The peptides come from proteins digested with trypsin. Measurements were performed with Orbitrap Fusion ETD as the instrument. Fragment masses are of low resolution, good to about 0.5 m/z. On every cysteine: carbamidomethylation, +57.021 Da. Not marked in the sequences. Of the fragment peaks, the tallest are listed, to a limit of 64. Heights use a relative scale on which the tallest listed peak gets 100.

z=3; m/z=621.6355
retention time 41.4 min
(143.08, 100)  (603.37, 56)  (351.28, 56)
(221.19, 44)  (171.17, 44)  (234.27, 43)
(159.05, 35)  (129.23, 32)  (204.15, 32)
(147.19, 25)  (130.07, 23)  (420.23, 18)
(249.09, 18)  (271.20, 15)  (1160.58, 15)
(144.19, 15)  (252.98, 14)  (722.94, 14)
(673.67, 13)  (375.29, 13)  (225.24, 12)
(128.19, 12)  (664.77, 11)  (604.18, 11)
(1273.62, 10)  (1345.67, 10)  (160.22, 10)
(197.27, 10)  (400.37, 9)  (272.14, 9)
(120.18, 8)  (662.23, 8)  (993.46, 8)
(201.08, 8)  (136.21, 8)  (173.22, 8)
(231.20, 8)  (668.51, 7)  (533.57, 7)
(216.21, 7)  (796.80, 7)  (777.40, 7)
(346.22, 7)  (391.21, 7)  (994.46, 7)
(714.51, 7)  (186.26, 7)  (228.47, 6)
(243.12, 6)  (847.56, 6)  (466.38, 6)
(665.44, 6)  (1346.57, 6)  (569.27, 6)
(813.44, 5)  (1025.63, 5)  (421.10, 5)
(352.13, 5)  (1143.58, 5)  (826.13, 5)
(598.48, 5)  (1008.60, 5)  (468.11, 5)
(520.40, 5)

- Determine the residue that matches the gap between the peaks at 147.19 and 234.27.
  The gap is 87.08, which matches serine (S), residue mass 87.03.

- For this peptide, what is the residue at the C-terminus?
  Lysine (K).

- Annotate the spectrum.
  y1 = 147.19; y2 = 234.27; y3 = 420.23; y5 = 662.23; y6 = 777.40; y8 = 993.46; y11 = 1345.67; y11^2 = 673.67; b2 = 171.17; y1-H2O = 129.23; y2-H2O = 216.21; a2 = 143.08; y11-H2O^2 or y11-NH3^2 = 664.77; imm F = 120.18; imm W = 159.05; y3 M+1 = 421.10; y11 M+1 = 1346.57

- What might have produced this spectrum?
  AVTFVTNHDTDEIWSK
Estimated confidence: secure, 99%
Other possibilities: nothing close